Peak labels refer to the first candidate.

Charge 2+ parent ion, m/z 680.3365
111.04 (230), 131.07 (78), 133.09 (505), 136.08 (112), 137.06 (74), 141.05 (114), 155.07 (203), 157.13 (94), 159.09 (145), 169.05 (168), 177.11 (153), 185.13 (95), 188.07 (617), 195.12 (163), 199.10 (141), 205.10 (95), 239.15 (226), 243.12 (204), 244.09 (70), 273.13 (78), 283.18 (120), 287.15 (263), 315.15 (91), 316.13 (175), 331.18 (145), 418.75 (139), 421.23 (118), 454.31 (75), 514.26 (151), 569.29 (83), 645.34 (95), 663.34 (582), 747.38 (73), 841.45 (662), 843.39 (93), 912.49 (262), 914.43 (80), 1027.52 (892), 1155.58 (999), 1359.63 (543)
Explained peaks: 205.10 [y1]; 185.13 [b2]; 454.31 [b4]; 841.45 [b8]; 421.23 [b8++]; 912.49 [b9]; 1027.52 [b10]; 514.26 [b10++]; 1155.58 [b11]; 315.15 [y2-H2O]; 316.13 [y2-NH3]; 569.29 [b11-H2O++]; 157.13 [a2]; 244.09 [internal-DQ]; 159.09 [imm(W)]
Peptide candidates:
1) IAIRNTGDADQW, firm, 99%
Modifications: none
Molecular formula: C58H90N18O20
Precursor mass error: +0.4 ppm
Matched intensity: 44%
Bonds covered: 6 of 11
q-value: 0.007
Protein's organism: Homo sapiens
Measured neutral mass: 1358.658 Da

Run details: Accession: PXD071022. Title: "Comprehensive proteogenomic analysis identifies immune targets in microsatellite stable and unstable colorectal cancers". Derived from Homo sapiens. Recorded for this sample: material: primary tumor tissue (colon); clinical group: colorectal adenocarcinoma; extract: HLA class I peptides (W6/32 immunoprecipitation). Enzyme field: none; sample not digested. Recorded on Orbitrap Ascend.